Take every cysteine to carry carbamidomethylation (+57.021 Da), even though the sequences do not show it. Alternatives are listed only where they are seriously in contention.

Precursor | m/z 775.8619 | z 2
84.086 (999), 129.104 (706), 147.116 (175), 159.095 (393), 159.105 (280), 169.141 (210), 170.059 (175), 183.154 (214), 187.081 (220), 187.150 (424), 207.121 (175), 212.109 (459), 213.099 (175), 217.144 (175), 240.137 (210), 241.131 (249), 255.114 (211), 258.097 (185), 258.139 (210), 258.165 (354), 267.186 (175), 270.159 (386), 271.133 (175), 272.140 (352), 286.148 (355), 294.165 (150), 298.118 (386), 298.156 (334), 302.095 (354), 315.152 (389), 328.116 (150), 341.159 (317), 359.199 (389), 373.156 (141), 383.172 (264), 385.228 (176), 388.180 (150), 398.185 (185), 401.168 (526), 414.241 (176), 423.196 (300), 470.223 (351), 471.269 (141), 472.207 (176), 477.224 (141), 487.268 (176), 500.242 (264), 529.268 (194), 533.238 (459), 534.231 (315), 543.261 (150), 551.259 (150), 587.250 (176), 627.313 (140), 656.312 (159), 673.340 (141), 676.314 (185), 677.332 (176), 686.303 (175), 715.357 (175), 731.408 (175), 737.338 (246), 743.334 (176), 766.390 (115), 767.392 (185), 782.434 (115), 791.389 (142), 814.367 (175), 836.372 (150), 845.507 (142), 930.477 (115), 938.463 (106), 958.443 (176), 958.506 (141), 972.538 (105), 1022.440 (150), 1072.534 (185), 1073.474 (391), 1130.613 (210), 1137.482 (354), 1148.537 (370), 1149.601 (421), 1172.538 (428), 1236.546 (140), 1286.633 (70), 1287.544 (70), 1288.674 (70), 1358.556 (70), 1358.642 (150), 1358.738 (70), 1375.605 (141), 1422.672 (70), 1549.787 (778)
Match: KWVDADVWQM[Oxidation]EK, 99%
Monoisotopic mass: 1549.7235 Da
Backbone bonds with an ion: 9 of 11
Observed mass: 1549.709 Da
Explained peaks: 129.104 (y1-H2O) | 147.116 (y1) | 258.139 (y2-H2O) | 298.156 (b2-NH3) | 359.199 (y3-CH4SO) | 414.241 (b3) | 423.196 (y3) | 529.268 (b4) | 533.238 (y4-H2O) | 534.231 (y4-NH3) | 551.259 (y4) | 673.340 (y5-CH4SO) | 715.357 (b6) | 737.338 (y5) | 836.372 (y6) | 1022.440 (y8) | 1137.482 (y9) | 1236.546 (y10) | 1358.642 (y11-CH4SO) | 1422.672 (y11)

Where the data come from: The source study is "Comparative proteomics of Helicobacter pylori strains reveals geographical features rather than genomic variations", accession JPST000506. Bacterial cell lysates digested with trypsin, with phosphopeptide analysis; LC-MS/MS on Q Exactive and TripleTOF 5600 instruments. Experimental condition: organism: Helicobacter pylori. The sample was digested using trypsin.